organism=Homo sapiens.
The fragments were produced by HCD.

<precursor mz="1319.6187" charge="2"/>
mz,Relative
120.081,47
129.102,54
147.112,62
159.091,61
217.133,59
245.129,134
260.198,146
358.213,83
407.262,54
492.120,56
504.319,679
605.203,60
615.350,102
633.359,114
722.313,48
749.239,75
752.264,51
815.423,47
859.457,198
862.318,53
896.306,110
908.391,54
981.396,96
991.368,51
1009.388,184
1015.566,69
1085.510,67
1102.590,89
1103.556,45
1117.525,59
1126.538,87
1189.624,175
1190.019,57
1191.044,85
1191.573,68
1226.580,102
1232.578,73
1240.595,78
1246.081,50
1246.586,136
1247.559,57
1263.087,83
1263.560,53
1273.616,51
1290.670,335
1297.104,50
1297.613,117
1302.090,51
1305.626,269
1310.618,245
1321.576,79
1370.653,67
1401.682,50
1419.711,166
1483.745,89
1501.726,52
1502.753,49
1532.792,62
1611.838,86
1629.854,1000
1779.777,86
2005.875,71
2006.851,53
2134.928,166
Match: [Acetyl]-C[Carbamidomethyl]EIFAWC[Carbamidomethyl]PLETSSRPEEPFLK
Assignment confidence: confident
Mods: acetylation on the N-terminus, carbamidomethylation on C1 and carbamidomethylation on C7 | Elemental formula: C119H176N28O36S2 | Bond coverage: 13 of 20 | Source protein: P2X purinoceptor 5 (P2RX5, Q93086) | Organism: Homo sapiens | Neutral mass: 2637.223 Da
Ion assignments: y14+ (1629.854), y4+ (504.319), y11+ (1290.670), p-H2O++ (1310.618), y7+ (859.457), b7+ (1009.388), y10+ (1189.624), y12+ (1419.711), b17+ (2134.928), y2+ (260.198), b20++ (1246.586), internal-PF (245.129), y5+ (633.359), y5-H2O+ (615.350), a7+ (981.396), y9+ (1102.590), b14+ (1779.777), y14-H2O+ (1611.838), internal-PFL (358.213), b16+ (2005.875), y8+ (1015.566), y1+ (147.112), y13+ (1532.792), imm W (159.091), internal-PF-CO (217.133), b19++ (1190.019), y1-H2O+ (129.102), y3+ (407.262), b7-H2O+ (991.368), y12-H2O+ (1401.682), imm F (120.081), y14++ (815.423)